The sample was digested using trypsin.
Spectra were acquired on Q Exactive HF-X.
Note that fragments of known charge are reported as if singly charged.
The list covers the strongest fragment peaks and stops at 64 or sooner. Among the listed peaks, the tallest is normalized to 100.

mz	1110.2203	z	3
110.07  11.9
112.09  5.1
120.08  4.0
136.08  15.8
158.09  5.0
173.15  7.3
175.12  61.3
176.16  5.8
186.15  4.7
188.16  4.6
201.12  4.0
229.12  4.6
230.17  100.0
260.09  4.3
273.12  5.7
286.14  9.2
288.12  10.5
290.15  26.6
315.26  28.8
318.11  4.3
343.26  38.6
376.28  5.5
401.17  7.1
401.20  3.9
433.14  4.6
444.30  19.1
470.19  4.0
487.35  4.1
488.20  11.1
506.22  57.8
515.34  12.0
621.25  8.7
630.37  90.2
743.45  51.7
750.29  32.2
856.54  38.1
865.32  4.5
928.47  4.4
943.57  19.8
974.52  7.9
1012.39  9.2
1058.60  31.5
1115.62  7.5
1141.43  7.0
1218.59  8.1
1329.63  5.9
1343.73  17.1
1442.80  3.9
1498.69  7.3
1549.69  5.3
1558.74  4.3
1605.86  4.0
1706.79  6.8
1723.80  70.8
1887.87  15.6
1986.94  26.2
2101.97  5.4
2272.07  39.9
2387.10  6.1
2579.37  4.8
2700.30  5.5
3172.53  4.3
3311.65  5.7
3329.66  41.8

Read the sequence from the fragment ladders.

The precursor's neutral mass is 3327.639 Da, given m/z 1110.2203 and charge 3+.

y series, read from the C-terminus, beginning at water plus a proton (19.018):
y1 175.12: +156.10 = R
y2 290.15: +115.03 = D
y4 506.22: +216.07 = a gap that fits D + T, or E + S (order open)
y5 621.25: +115.03 = D
y6 750.29: +129.04 = E
y7 865.32: +115.03 = D
y8 1012.39: +147.07 = F
y9 1141.43: +129.04 = E
y10 1498.69: +357.26 = K(+229.16)
y12 1723.80: +225.11 = a gap that fits P + Q (order open)
Step from the last y ion to MH+: 1604.85 = residues not identified by this step

From a start of one proton (1.007), the b ions read from the N-terminal end:
b1 343.26: +342.25 = L/I with the terminal +229.16
b2 444.30: +101.04 = T
b3 515.34: +71.04 = A
b4 630.37: +115.03 = D
b5 743.45: +113.08 = L/I
b6 856.54: +113.09 = L/I
b7 943.57: +87.03 = S
b8 1058.60: +115.03 = perhaps D
b9 1115.62: +57.02 = G
b11 1343.73: +228.11 = a gap that fits D + L/I, or E + V, or M + P (order open)
b12 1442.80: +99.07 = V
b13 1605.86: +163.06 = Y
b? 2579.37: +973.51 = residues not identified by this step

Together the steps give [+229.1629]-LTADLLS(115.03 Da)G(228.11 Da)VY(225.11 Da)K[+229.1629]EFDED(216.07 Da)DR, with each open stretch written as its mass. L stands for leucine or isoleucine, which have the same mass.

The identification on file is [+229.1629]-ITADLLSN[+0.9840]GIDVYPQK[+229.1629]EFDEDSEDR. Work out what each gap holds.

115.03 = N[+0.9840] (calculated 115.027)
228.11 = ID (calculated 228.111)
225.11 = PQ (calculated 225.111)
216.07 = SE (calculated 216.075)
Calculated mass 3327.640 Da; observed 3327.639 Da.

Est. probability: 99%
Assigned peaks:
- 112.09: R-NH3 immonium
- 120.08: F immonium
- 136.08: Y immonium
- 158.09: y1-NH3
- 175.12: y1
- 201.12: int. LS
- 229.12: int. DL
- 230.17: tag ion
- 260.09: int. SN[+0.9840]G
- 273.12: y2-NH3
- 286.14: int. N[+0.9840]GI
- 288.12: int. TAD
- 290.15: y2
- 315.26: a1
- 343.26: b1
- 401.17: int. N[+0.9840]GID
- 401.20: int. TADL
- 444.30: b2
- 487.35: a3
- 506.22: y4
- 515.34: b3
- 621.25: y5
- 630.37: b4
- 743.45: b5
- 750.29: y6
- 856.54: b6
- 865.32: y7
- 943.57: b7
- 974.52: int. PQK[+229.1629]EFD
- 1012.39: y8
- 1058.60: b8
- 1115.62: b9
- 1141.43: y9
- 1343.73: b11
- 1442.80: b12
- 1498.69: y10
- 1605.86: b13
- 1706.79: y12-NH3
- 1723.80: y12
- 2579.37: b19